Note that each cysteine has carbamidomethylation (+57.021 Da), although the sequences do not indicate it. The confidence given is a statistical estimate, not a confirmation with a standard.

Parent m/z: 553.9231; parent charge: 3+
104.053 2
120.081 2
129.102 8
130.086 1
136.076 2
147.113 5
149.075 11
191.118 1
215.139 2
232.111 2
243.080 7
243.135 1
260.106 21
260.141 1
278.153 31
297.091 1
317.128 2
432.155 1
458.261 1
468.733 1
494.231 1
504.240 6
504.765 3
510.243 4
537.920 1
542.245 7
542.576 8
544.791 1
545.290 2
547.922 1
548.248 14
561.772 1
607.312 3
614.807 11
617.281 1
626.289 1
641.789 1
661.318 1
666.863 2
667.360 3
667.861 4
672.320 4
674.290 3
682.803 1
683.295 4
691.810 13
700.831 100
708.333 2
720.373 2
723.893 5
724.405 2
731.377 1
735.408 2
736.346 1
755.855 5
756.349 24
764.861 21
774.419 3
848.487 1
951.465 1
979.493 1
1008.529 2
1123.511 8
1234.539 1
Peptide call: MQGDGYCLKLTDMK [99%]
PTMs: only the fixed ones; Chemical formula: C69H114N18O23S3; Observed mass: 1658.747 Da; Stretches of unproven order: G5-Y6, T11-D12
Fragment matches:
147.11 → y1
278.15 → y2
494.23 → y4
607.31 → y5
735.41 → y6
848.49 → y7
1008.53 → y8
504.77 → y8++
614.81 → y10++
672.32 → y11++
700.83 → y12++
764.86 → y13++
510.24 → y13+++
260.11 → b2
317.13 → b3
432.16 → b4
691.81 → b12++
129.10 → y1-H2O
130.09 → y1-NH3
260.14 → y2-H2O
755.86 → y13-H2O++
756.35 → y13-NH3++
243.08 → b2-NH3
682.80 → b12-H2O++
683.30 → b12-NH3++
232.11 → a2
547.92 → precursor-H2O+++
548.25 → precursor-NH3+++
215.14 → internal LT
458.26 → internal KLTD
104.05 → imm. M
136.08 → imm. Y

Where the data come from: Experimental condition: run type: standard. Acquired with HCD fragmentation. Material: synthetic peptides.